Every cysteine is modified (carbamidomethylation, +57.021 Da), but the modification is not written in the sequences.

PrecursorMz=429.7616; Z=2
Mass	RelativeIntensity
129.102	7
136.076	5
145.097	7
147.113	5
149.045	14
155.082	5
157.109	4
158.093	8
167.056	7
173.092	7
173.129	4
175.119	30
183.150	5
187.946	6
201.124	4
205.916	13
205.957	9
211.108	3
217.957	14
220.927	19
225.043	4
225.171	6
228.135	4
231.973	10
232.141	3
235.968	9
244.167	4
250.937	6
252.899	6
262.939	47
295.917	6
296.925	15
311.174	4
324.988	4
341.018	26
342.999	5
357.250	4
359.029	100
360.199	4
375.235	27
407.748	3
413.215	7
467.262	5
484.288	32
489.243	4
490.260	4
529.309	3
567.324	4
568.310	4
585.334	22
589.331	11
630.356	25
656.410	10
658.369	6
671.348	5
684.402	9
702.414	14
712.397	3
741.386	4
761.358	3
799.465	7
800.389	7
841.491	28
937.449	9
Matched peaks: 175.119 [y1], 375.235 [y3], 490.260 [y4], 589.331 [y5], 702.414 [y6], 484.288 [b4], 585.334 [b5], 684.402 [b6], 157.109 [y1-H2O], 158.093 [y1-NH3], 467.262 [b4-NH3], 567.324 [b5-H2O], 568.310 [b5-NH3], 656.410 [a6]
Likeliest peptide: RLVDTVR (0.99)
Mods: none
Calculated mass: 857.5083 Da
Mass error: +0.4 ppm
Matched intensity: 26%
From protein: N-acetyltransferase ESCO2 (Esco2, Q8CIB9)
Measured neutral mass: 857.509 Da
Stretches of unproven order: none

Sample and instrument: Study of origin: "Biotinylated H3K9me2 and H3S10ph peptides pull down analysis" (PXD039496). Sample origin: Mus musculus. Protease used: trypsin. Instrument: Orbitrap Fusion Lumos. Charge deconvolution was applied to those fragments whose charge was readable.